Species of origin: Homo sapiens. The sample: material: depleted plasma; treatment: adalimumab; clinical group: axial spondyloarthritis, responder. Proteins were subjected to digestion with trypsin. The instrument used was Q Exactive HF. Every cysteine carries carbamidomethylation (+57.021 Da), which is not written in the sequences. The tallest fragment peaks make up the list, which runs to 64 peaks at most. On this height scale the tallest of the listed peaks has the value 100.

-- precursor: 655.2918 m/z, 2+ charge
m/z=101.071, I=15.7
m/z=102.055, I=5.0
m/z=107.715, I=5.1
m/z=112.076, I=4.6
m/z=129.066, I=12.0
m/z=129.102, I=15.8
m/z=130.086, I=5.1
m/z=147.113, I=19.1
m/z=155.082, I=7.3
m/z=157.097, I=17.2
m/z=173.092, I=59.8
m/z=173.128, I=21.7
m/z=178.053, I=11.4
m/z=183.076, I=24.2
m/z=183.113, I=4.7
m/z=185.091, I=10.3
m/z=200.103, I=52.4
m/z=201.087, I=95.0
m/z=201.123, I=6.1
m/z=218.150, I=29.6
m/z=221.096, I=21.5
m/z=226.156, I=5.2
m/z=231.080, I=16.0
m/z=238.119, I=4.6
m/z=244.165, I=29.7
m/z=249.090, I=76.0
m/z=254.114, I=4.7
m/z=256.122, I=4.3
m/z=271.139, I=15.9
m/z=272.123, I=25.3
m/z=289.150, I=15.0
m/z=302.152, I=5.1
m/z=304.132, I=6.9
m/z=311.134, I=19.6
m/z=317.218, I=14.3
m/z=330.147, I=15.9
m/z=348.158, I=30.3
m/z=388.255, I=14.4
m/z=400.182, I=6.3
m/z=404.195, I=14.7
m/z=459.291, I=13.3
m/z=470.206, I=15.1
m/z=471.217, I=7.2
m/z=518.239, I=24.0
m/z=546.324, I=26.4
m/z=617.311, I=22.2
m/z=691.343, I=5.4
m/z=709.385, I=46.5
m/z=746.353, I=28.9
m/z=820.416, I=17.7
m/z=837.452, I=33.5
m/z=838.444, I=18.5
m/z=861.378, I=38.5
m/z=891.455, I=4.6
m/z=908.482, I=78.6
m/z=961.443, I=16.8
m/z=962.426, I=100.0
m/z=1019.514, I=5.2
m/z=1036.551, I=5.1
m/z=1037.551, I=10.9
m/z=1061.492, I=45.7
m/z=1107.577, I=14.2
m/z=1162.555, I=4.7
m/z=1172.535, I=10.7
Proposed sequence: M[Oxidation]TVTDQ[Deamidated]VNCPK (0.99)
Mods: oxidation on M1 and deamidation on Q6
Calculated monoisotopic mass: 1308.5690 Da
Precursor mass error: +0.0 ppm
Explained intensity: 38%
Bonds covered: 10 of 10
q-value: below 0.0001
From protein: Apolipoprotein D (APOD, P05090)
Location: 177-187
Neutral mass: 1308.569 Da
Fragment assignments: y1-H2O (129.102), y1-NH3 (130.086), y1 (147.113), b2-CH4SO (185.091), a2 (221.096), y2-H2O (226.156), b2-H2O (231.080), y2 (244.165), b2 (249.090), b3-H2O (330.147), b3 (348.158), y3 (404.195), y4 (518.239), y5 (617.311), y6 (746.353), y7 (861.378), y8 (962.426), y9 (1061.492), y10 (1162.555)